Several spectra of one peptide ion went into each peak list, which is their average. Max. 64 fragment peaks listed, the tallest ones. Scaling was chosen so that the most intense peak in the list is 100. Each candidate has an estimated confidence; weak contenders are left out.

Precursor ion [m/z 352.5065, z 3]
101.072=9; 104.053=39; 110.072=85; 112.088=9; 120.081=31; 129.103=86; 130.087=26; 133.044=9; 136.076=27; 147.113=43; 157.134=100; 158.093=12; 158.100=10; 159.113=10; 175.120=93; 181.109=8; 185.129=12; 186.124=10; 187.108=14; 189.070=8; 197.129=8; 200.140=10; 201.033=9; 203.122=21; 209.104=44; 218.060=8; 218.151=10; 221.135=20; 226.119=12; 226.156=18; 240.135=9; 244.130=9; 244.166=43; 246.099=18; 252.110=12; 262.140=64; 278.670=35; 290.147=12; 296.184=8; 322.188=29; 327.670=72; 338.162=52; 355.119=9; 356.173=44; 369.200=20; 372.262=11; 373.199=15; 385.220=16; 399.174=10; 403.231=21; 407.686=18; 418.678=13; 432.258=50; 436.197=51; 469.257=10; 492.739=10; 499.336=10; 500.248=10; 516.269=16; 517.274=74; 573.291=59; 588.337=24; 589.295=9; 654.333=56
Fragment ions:
m/z 175.12: y(1)
m/z 290.15: y(2)
m/z 403.23: y(3)
m/z 517.27: y(4)
m/z 654.33: y(5)
m/z 327.67: y(5) 2+
m/z 407.69: y(6) 2+
m/z 436.20: y(7) 2+
m/z 492.74: y(8) 2+
m/z 185.13: b(2)
m/z 158.09: y(1)-NH3
m/z 385.22: y(3)-H2O
m/z 500.25: y(4)-NH3
m/z 399.17: y(6)-NH3 2+
m/z 157.13: a(2)
m/z 355.12: GC[Carbamidomethyl]H internal
m/z 110.07: immonium H
m/z 112.09: immonium R-NH3
m/z 133.04: immonium C(cam)
Interpretation: ALGC[Carbamidomethyl]HNIDR
Confidence: very high, 99%
Alternative assignments: none close
Modified residues: carbamidomethylation on C4
Molecular formula: C42H70N16O14S
Share of listed intensity explained: 40%
Bond coverage: 8 of 8

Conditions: Origin (species): Escherichia coli. Fragmentation mode: HCD.